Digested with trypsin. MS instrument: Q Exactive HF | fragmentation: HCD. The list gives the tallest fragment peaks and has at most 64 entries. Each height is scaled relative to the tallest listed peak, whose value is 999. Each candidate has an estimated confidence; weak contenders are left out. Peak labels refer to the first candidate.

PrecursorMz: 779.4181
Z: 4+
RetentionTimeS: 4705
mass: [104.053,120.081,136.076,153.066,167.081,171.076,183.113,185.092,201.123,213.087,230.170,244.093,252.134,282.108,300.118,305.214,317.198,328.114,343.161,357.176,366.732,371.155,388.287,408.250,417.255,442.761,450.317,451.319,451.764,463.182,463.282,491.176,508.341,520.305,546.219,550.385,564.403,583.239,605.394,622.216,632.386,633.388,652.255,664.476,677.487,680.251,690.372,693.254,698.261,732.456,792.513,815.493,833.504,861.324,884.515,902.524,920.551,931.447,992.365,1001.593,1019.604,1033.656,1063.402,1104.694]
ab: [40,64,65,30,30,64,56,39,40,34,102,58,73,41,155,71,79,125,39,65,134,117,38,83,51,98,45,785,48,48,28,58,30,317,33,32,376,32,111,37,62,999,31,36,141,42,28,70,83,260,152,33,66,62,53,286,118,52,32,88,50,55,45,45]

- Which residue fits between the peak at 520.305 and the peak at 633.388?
  The gap is 113.083, which matches leucine or isoleucine (L/I), residue mass 113.084.

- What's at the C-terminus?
  Residue: lysine (K).

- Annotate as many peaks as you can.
  y1 451.319; y2 564.403; y3 677.487; y4 792.513; y6 1033.656; y7 1104.694; b2 463.282; b3 520.305; b4 633.388; b5 732.456; b6 833.504; b8 1019.604; b6-18 815.493; b7-18 902.524; b8-18 1001.593; a4 605.394; int(PS-18) 167.081; int(VT-18) 183.113; int(PS) 185.092; int(VT) 201.123; int(PD) 213.087; int(QD) 244.093; int(PSD-18) 282.108; int(PSD) 300.118; int(PDD) 328.114; int(LQD) 357.176; int(PSDA) 371.155; int(PDDY) 491.176; int(PSDAPD) 583.239; int(PDDYM) 622.216; int(PDDYMA) 693.254; immonium M 104.053; immonium Y 136.076; cleaved tag 305.214

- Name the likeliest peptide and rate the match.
  (+304.21)-GTGIVTSVPSDAPDDYMALQDLIK(+304.21)
P(correct): 0.99

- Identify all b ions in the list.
  b2, b3, b4, b5, b6 and b8.

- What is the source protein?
  Leucine--tRNA ligase, cytoplasmic (At1g09620, F4I116), residues 389 to 412 (not unique: other genes encoding it, 4).

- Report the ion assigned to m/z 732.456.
  The ion observed at m/z 732.456 is b5. It represents the first 5 residues (GTGIV), charge 1+.

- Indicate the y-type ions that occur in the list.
  y1, y2, y3, y4, y6 and y7.